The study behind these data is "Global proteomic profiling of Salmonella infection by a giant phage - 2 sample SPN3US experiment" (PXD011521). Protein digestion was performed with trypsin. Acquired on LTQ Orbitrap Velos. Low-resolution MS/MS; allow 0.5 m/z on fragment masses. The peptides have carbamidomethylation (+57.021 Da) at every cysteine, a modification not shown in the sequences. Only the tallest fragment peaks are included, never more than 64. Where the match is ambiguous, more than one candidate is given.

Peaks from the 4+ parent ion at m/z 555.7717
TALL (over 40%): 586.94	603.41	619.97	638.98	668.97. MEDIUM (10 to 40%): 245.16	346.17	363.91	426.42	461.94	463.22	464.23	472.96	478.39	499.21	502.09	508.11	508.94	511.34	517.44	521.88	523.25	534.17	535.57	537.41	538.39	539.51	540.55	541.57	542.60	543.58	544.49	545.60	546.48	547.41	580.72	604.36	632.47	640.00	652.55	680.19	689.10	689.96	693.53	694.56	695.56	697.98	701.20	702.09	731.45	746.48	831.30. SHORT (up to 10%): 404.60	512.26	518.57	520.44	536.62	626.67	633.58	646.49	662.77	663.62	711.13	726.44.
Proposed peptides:
- DTFVGPTLIAYSM[+15.9949]EHPGAAAR (99%)
Mods: oxidation on M13
Chemical formula: C98H150N26O31S
Theoretical neutral mass: 2219.0681 Da
Intensity explained: 34%
Bond coverage: 7 of 20
Order not fixed by the main ion series: D1-T2, G5-L8, S12-R21
Fragment assignments: 521.88 = y10(2+), 603.41 = y11(2+), 638.98 = y12(2+), 695.56 = y13(2+), 586.94 = y17(3+), 619.97 = y18(3+), 668.97 = y19(3+), 463.22 = b4, 346.17 = b3-18